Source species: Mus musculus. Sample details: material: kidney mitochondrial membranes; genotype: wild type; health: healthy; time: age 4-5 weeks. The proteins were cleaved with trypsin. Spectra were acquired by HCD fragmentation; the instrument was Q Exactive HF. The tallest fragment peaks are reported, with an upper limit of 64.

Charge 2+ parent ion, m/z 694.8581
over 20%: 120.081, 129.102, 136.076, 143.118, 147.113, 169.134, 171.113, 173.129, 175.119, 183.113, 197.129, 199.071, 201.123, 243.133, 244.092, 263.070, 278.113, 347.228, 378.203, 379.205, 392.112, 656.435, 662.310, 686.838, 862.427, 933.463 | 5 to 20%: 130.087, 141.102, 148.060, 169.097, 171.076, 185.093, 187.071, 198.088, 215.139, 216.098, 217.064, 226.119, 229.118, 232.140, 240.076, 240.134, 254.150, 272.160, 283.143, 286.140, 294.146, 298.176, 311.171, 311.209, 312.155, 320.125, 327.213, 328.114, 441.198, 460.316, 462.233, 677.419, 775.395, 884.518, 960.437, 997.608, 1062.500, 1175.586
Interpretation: M[+15.9949]DEINNPVLTVK
How sure: 90%
Next best: none
Mods: oxidation on M1; Theoretical neutral mass: 1387.7017 Da; Error: -0.1 ppm; Intensity explained: 20%; Cleavages seen: 7 of 11; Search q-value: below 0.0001; Residues the ladder does not order: M1-D2, P7-V8, T10-V11
Assigned peaks: 129.10 (y1-H2O); 130.09 (y1-NH3); 147.11 (y1); 199.07 (b2-CH4SO); 263.07 (b2); 328.11 (b3-CH4SO); 347.23 (y3); 392.11 (b3); 441.20 (b4-CH4SO); 460.32 (y4); 656.44 (y6); 884.52 (y8); 997.61 (y9)